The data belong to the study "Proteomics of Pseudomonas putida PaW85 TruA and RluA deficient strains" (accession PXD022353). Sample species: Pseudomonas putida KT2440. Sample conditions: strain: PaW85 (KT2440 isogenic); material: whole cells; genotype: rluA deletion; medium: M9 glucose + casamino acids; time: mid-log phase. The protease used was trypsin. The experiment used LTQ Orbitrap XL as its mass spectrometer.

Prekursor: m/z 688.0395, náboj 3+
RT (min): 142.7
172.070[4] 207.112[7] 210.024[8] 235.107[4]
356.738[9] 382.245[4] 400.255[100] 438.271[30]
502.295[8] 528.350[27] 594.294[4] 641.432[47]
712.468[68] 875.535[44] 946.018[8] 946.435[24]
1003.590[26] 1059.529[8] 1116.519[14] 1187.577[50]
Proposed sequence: GNDQVRFELGAYALKPGVK
Certainty: 90%
Competing matches: -
Chemical formula: C93H148N26O27 | Explained intensity: 96% | Cleavages seen: 8 of 18 | Protein: Argininosuccinate synthase (argG, P59604) | Protein positions: 123-141 | Measured neutral mass: 2061.097 Da | Order not shown by the fragments: G1-N2, D3-E8, G10-A11, P16-K19
Fragment annotation: y4 400.255, y5 +K 528.350, y6 +L 641.432, y7 +A 712.468, y7 2+ 356.738, y8 +Y 875.535, y8 2+ 438.271, y10 +GA 1003.590, y10 2+ 502.295, y17 2+ 946.018, b2 +GN 172.070, b8 946.435, b9 +L 1059.529, b11 +GA 1187.577, b11 2+ 594.294, y4-H2O 382.245, internal AY-CO 207.112, internal AY 235.107